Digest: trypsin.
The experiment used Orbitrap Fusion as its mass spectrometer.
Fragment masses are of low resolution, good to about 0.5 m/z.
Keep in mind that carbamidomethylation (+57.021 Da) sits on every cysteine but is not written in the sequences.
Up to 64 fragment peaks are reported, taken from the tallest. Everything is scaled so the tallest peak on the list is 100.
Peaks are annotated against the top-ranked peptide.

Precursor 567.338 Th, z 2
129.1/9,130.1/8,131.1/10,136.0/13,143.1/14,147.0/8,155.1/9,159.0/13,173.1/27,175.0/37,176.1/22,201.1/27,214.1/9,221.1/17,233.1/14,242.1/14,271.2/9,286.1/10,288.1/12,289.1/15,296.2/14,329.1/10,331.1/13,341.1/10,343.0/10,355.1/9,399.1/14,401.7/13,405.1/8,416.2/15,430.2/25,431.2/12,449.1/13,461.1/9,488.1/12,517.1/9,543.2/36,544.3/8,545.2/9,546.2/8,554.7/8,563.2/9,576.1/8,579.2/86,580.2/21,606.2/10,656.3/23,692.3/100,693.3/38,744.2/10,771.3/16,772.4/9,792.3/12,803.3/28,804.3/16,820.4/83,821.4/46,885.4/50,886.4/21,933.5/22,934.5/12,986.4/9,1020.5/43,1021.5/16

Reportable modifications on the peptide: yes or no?
Negative.

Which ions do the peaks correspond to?
Y immonium at 136.0 | a2 at 173.1 | y1 at 175.0 | b2 at 201.1 | a3 at 286.1 | y2 at 288.1 | b3-H2O at 296.2 | y3 at 416.2 | y4 at 579.2 | y4 13C at 580.2 | y5 at 692.3 | y5 13C at 693.3 | y6-NH3 at 803.3 | y6-NH3 13C at 804.3 | y6 at 820.4 | y6 13C at 821.4 | y7 at 933.5 | y7 13C at 934.5 | y8 at 1020.5 | y8 13C at 1021.5

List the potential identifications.
1) LSLQLYQIR	almost certain

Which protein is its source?
DUF262 domain-containing protein (Tery_0598, Q118N2), residues 437 to 445.